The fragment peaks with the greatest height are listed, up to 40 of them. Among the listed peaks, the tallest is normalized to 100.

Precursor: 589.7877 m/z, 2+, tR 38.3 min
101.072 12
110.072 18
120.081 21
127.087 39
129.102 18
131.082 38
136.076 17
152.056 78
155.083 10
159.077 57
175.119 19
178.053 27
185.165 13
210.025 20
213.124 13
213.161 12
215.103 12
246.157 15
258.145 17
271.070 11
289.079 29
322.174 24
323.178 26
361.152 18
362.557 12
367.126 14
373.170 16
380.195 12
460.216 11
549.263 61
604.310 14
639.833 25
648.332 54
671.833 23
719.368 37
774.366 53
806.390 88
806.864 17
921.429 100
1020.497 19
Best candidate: SAVDSAVSSEAR [99%]
PTMs: none
Molecular formula: C46H79N15O21
Matched intensity: 40%
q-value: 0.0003
Observed mass: 1177.561 Da
Peak labels:
101.072 12 unassigned
110.072 18 unassigned
120.081 21 unassigned
127.087 39 unassigned
129.102 18 unassigned
131.082 38 a2
136.076 17 unassigned
152.056 78 unassigned
155.083 10 unassigned
159.077 57 b2
175.119 19 y1
178.053 27 unassigned
185.165 13 unassigned
210.025 20 unassigned
213.124 13 unassigned
213.161 12 unassigned
215.103 12 internal VD
246.157 15 y2
258.145 17 b3
271.070 11 unassigned
289.079 29 unassigned
322.174 24 unassigned
323.178 26 unassigned
361.152 18 unassigned
362.557 12 unassigned
367.126 14 unassigned
373.170 16 b4
380.195 12 unassigned
460.216 11 unassigned
549.263 61 y5
604.310 14 unassigned
639.833 25 unassigned
648.332 54 y6
671.833 23 unassigned
719.368 37 y7
774.366 53 unassigned
806.390 88 unassigned
806.864 17 unassigned
921.429 100 y9
1020.497 19 y10

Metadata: Sample: Rosa x damascena. Conditions of this sample: material: stem cell-derived exosome; extract: SDS-PAGE in-gel tryptic digest. The digestion used trypsin. Measurements were performed with Q Exactive as the instrument.